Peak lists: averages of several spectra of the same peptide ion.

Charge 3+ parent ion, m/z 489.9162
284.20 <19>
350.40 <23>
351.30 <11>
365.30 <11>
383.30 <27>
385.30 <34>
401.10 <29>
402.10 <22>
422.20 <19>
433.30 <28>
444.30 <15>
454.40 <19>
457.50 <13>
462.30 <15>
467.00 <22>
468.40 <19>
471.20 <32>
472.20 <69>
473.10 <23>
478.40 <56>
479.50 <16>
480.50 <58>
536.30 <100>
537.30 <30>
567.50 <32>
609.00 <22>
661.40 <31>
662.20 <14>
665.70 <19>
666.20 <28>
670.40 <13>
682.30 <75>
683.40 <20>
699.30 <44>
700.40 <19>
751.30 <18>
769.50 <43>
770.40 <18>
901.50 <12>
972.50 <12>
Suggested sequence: HNVANYSDAIVHK (very high)
Modified residues: none
Molecular formula: C64H98N20O20
Monoisotopic mass: 1466.7266 Da
Taxon: Schizosaccharomyces pombe
Assigned peaks: 536.30 is b5, 682.30 is y6, 478.40 is y4-H2O, 699.30 is b6, 769.50 is y7, 385.30 is y7 2+, 567.50 is y5, 661.40 is b12 2+, 537.30 is b5 iso1, 666.20 is y12 2+, 383.30 is y3, 350.40 is b6 2+, 609.00 is y11 2+, 467.00 is y8 2+, 683.40 is y6 iso1, 700.40 is b6 iso1, 284.20 is y2, 422.20 is b4, 770.40 is y7 iso1, 479.50 is y4-H2O iso1, 444.30 is y12 3+, 901.50 is b8, 972.50 is b9, 365.30 is y3-H2O

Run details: The biological source of the sample is Schizosaccharomyces pombe. Fragmentation by CID. Fragment masses are of low resolution, good to about 0.5 m/z.